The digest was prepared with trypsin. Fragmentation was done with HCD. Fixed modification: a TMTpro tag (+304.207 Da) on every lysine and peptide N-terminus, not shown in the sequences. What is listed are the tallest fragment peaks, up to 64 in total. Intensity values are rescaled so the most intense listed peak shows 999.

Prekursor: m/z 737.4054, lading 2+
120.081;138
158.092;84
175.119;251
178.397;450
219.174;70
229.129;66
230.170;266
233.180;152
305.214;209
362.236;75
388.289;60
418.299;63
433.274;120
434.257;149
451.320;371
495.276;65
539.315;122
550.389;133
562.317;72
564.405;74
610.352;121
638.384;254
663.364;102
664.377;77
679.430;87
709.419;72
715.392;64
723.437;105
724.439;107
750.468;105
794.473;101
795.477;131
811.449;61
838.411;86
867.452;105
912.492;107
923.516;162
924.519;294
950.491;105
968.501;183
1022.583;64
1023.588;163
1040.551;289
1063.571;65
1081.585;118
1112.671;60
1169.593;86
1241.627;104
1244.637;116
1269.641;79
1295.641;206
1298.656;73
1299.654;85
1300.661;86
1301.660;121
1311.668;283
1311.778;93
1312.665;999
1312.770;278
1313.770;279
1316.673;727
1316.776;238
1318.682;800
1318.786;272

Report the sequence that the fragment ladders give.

With a charge of 2+, the precursor at m/z 737.4054 amounts to 1472.796 Da as a neutral molecule.

y ladder as read from the C-terminus, with water plus a proton (19.018) as the base:
y1 175.119: +156.101 = R
y(n) 664.377: +489.258 = a gap, not read here
y(n) 811.449: +147.072 = F
y(n) 912.492: +101.043 = T
y(n) 1040.551: +128.059 = Q
Difference between MH+ and the last y ion: 433.25 = E with the terminal +304.21

We read the b series from the N-terminus, starting from a proton (1.007):
b1 434.257: +433.250 = E with the terminal +304.21
b2 562.317: +128.060 = Q
b3 663.364: +101.047 = T
b5 867.452: +204.088 = a gap that fits F + G (order open)
b6 968.501: +101.049 = T
b7 1081.585: +113.084 = L/I
Whole peptide (MH+, less water) minus the last b ion: 374.21 = a gap, not read here

Joining the ladders at b 867.452 and y 664.377: 57.02 = G
Joining the ladders at b 1081.585 and y 175.119: 218.11 = a gap that fits A + F (order open)

Partial sequence: EQTFGTL[gap 218.11]R. Each L may be isoleucine.

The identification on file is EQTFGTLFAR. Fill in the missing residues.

The gap of 218.11 is FA, calculated 218.106.
Total: 1472.795 Da calculated, 1472.796 Da from the precursor.

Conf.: 99%
Fragment ions: 120.081: Imm-F; 158.092: y1-NH3; 175.119: y1; 229.129: y2-NH3; 305.214: tag ion; 434.257: b1; 562.317: b2; 663.364: b3; 664.377: y6; 811.449: y7; 867.452: b5; 912.492: y8; 950.491: b6-H2O; 968.501: b6; 1040.551: y9; 1063.571: b7-H2O; 1081.585: b7